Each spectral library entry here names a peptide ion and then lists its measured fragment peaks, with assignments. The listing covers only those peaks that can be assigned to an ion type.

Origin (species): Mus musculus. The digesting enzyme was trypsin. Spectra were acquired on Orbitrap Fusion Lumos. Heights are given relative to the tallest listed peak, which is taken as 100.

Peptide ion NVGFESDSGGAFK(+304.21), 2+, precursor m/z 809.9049
120.08	62	immonium F
177.10	49	GF-CO internal
186.12	81	a2
197.09	19	b2-NH3
199.07	7	ES-H2O internal
202.08	6	SGG internal
203.07	6	SD internal
205.10	32	GF internal
214.12	98	b2
217.08	4	ES internal
249.12	8	FE-CO internal
253.13	4	b3-H2O
254.11	14	b3-NH3
271.14	38	b3
277.12	14	FE internal
290.10	4	SDS internal
304.17	4	VGF internal
305.21	21	tag ion
334.14	9	GFE internal
364.15	4	FES internal
451.32	100	y1
598.39	69	y2
669.42	26	y3
726.45	27	y4
783.47	39	y5
852.49	3	y6-H2O
870.50	33	y6
985.52	13	y7
1072.56	25	y8
1183.59	5	y9-H2O
1201.60	10	y9
Probability: 99%

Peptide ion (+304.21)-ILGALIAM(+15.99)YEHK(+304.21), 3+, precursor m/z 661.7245
110.07	9	immonium H
136.08	9	immonium Y
219.08	2	AM(+15.99) internal
242.15	3	LGA internal
267.11	2	EH internal
305.21	13	tag ion
355.23	3	LGAL internal
390.30	10	a1
418.30	23	b1
451.32	51	y1
531.38	13	b2
570.37	3	y2-H2O
588.38	57	y2
588.41	15	b3
631.45	5	a4
659.44	71	b4
699.41	13	y3-H2O
717.42	17	y3
744.53	7	a5
772.52	100	b5
857.61	3	a6
880.48	19	y4
885.61	33	b6
956.64	22	b7
963.52	17	y5-CH4SO
1027.52	5	y5
1034.56	23	y6-CH4SO
1039.68	8	b8-CH4SO
1098.56	8	y6
1103.68	3	b8
1147.64	7	y7-CH4SO
1211.64	3	y7
1260.73	3	y8-CH4SO
1331.78	6	b10-CH4SO
1388.78	5	y10-CH4SO
1395.78	2	b10
1501.87	4	y11-CH4SO
1983.16	7	precursor
Probability: 99%

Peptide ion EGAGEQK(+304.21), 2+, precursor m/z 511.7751
159.08	12	a2
169.06	11	b2-H2O
186.09	4	GAG internal
187.07	47	b2
240.10	19	b3-H2O
258.11	12	b3
297.12	15	b4-H2O
305.21	16	tag ion
315.13	6	b4
426.16	4	b5-H2O
451.32	100	y1
561.37	18	y2-H2O
562.35	20	y2-NH3
579.38	22	y2
690.41	2	y3-H2O
708.42	3	y3
765.44	5	y4
Probability: 99%